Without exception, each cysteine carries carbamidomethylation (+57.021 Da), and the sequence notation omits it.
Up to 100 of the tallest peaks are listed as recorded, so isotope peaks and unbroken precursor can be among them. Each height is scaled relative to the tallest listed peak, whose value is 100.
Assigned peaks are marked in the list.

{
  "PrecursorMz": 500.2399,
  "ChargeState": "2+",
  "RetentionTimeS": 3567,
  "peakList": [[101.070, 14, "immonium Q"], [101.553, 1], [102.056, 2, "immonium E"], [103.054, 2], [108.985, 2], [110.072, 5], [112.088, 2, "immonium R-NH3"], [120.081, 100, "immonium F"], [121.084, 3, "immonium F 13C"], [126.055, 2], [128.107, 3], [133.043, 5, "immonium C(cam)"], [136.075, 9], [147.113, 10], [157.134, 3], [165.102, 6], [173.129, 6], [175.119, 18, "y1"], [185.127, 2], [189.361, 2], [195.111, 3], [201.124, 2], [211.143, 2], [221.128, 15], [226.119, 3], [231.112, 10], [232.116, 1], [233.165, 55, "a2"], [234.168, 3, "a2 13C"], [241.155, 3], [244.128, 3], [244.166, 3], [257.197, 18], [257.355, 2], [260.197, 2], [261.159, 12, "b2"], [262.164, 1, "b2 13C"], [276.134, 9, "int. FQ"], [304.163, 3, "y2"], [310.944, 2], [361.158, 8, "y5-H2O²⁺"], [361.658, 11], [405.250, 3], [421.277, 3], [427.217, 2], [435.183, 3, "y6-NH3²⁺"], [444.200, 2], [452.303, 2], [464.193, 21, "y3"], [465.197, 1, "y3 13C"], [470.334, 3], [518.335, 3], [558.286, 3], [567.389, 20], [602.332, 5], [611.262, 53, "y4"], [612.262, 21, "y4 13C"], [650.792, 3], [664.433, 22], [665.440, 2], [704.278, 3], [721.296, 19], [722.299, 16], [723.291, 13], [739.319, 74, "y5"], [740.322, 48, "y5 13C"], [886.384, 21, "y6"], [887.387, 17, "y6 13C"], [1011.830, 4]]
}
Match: LFQFCER (0.99)
PTMs: only the fixed ones
Molecular formula: C45H66N12O12S
Precursor error: +0.9 ppm
Backbone bonds with an ion: 6 of 6
Precursor neutral mass: 998.465 Da
Order not fixed by the main ion series: none

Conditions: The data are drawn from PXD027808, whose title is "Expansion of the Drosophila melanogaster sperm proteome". The sample analysed here came from Drosophila melanogaster. Sample details: strain: w1118; material: sperm from seminal vesicles; time: 7 days old; medium: cornmeal medium. Enzyme used for proteolysis: trypsin. The spectra were recorded on Q Exactive.